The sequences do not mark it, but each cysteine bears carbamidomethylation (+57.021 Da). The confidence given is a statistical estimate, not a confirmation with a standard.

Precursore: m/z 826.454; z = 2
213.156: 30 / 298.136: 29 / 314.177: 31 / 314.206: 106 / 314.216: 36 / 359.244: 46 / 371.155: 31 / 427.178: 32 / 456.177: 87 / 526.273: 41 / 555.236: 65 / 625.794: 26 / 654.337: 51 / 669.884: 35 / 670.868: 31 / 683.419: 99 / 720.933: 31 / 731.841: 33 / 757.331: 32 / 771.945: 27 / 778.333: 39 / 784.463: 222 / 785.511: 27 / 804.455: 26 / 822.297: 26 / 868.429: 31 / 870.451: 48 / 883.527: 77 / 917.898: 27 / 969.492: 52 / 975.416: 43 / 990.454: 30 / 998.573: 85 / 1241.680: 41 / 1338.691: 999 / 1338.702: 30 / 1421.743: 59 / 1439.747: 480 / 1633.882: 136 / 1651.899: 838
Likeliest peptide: IVTPDGADVTPGAVLAR (highly likely)
Mods: none; Formula: C72H122N20O24; Calculated mass: 1650.8941 Da; Matched intensity: 55%; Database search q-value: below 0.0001; Protein: Probable nicotinate-nucleotide pyrophosphorylase [carboxylating] (CCNA_03009, A0A0H3CB69); Location: 74-90; Taxon: Caulobacter vibrioides; Measured neutral mass: 1650.893 Da; Peptide ends: one end was not made by the enzyme
Peak assignments:
precursor 1651.899
y15 1439.747
y8 784.463
b3 314.206
y7 683.419
y10 998.573
y9 883.527
int(PDGADV) 555.236
y15-H2O 1421.743
b10 969.492
b7 654.337
y3 359.244
b9 868.429
int(TPDG) 371.155
y14 1338.702
b2 213.156

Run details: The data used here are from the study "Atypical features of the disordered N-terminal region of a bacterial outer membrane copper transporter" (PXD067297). The sample derives from Caulobacter vibrioides NA1000. Experimental condition: strain: NA1000; medium: PYE. The peptides come from proteins digested with trypsin. Acquisition instrument: timsTOF Pro.